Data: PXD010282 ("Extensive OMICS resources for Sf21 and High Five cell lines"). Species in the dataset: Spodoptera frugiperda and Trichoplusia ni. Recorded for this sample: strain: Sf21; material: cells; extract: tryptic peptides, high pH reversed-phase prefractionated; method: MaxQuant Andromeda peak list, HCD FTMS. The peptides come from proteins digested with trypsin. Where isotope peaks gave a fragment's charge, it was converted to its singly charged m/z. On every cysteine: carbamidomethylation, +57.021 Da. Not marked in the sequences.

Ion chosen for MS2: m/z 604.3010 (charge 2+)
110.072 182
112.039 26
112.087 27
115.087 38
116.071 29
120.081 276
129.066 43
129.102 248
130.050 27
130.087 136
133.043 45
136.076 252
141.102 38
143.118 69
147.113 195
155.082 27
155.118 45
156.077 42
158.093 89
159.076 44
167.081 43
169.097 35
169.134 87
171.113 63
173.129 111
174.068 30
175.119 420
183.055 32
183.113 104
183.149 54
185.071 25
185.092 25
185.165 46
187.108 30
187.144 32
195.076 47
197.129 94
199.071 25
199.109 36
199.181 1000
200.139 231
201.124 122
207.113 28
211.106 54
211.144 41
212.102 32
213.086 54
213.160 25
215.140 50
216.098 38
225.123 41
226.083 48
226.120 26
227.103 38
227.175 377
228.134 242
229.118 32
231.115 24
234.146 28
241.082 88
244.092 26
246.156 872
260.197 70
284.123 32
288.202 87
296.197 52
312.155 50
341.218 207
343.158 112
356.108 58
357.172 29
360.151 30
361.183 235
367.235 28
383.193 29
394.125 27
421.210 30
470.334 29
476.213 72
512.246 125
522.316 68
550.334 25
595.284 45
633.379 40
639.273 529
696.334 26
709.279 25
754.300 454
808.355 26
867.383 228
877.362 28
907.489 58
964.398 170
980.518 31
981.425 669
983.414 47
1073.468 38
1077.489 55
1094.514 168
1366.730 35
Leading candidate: ILNLDYDDAR
Confidence: moderate, 65%
Runners-up: LLNLDYDDAR - very low, 35%
Observed mass: 1206.587 Da
Fragment matches, assuming the first: y1 +R (175.12), y2 +A (246.16), y3 +D (361.18), y4 +D (476.21), y5 +Y (639.27), y6 +D (754.30), y7 +L (867.38), y8 +N (981.43), y9 +L (1094.51), b2 +IL (227.18), b3 +N (341.22), y1-NH3 (158.09), y8-NH3 (964.40), y9-NH3 (1077.49), a2 (199.18), LN-CO internal (200.14), LD-CO internal (201.12), LN internal (228.13), LD internal (229.12), DYD internal (394.13), R-NH3 immonium (112.09), Y immonium (136.08)